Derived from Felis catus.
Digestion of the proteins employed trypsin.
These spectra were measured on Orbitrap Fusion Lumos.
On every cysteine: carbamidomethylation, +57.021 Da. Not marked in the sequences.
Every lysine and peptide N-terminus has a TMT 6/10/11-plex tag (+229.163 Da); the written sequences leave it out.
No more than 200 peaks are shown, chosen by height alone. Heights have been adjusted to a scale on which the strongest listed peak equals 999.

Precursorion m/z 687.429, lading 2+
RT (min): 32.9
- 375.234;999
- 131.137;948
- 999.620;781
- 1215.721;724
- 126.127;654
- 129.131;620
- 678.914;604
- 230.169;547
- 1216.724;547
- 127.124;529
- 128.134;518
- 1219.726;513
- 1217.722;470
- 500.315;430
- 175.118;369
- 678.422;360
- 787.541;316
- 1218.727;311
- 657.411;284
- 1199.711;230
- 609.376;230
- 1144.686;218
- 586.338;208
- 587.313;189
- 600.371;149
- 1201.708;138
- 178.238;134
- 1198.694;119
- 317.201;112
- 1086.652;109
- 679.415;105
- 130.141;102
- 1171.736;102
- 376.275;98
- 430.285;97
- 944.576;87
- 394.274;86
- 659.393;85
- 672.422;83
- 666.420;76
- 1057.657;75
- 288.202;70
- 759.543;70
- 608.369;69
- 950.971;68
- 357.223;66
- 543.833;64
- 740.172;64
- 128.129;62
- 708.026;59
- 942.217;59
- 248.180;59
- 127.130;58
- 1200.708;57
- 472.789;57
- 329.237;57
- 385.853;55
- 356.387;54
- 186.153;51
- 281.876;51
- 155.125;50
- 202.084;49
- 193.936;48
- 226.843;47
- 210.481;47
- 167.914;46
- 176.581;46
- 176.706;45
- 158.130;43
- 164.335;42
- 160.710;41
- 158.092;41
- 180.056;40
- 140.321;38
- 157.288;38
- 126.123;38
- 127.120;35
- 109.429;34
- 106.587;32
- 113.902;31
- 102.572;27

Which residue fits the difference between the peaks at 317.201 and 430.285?
Between the peaks lies a gap of 113.084, matching leucine or isoleucine (L/I), for which the residue mass is 113.084.

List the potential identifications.
SLKPDSLR
Probability: 0.99

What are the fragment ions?
reporter ion: 126.123
reporter ion: 126.127
reporter ion: 127.120
reporter ion: 127.124
reporter ion: 127.130
reporter ion: 128.129
reporter ion: 128.134
reporter ion: 129.131
reporter ion: 130.141
reporter ion: 131.137
y1-NH3+: 158.092
y1+: 175.118
cleaved tag: 230.169
y2+: 288.202
b1+: 317.201
y3-H2O+: 357.223
y3+: 375.234
b2+: 430.285
y6++: 472.789
b5++: 500.315
b6++: 543.833
y5+: 587.313
b7++: 600.371
prec-H2O++: 678.422
prec-NH3++: 678.914
prec-NH3++ isotope: 679.415
a3+: 759.543
b3+: 787.541
y6+: 944.576
b5+: 999.620
y7+: 1057.657
b6+: 1086.652